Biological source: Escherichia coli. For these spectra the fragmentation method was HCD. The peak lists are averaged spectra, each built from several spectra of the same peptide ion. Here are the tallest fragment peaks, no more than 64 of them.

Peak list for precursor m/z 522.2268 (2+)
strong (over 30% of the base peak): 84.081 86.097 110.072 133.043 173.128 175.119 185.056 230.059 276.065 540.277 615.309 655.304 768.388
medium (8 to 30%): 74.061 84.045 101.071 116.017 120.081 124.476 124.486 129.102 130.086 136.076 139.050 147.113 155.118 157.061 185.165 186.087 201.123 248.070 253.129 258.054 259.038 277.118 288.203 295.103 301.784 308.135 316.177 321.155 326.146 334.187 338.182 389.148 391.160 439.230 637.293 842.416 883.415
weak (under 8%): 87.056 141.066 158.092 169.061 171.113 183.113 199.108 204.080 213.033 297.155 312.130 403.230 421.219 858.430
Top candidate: C[Carbamidomethyl]DLDTTYR (high, 99%)
Mods: carbamidomethylation on C1 | Molecular formula: C42H66N12O17S | Explained intensity: 45% | Bonds covered: 7 of 7 | Taxon: Escherichia coli | Stretches of unproven order: none
Marked peaks:
immonium T: 74.061
immonium L/I: 86.097
a1: 133.043
immonium Y: 136.076
y1-NH3: 158.092
y1: 175.119
a2: 248.070
b2-H2O: 258.054
b2: 276.065
y2-NH3: 321.155
y2: 338.182
b3: 389.148
y3-H2O: 421.219
y3: 439.230
y4: 540.277
y5-H2O: 637.293
y5: 655.304
y6: 768.388
y7: 883.415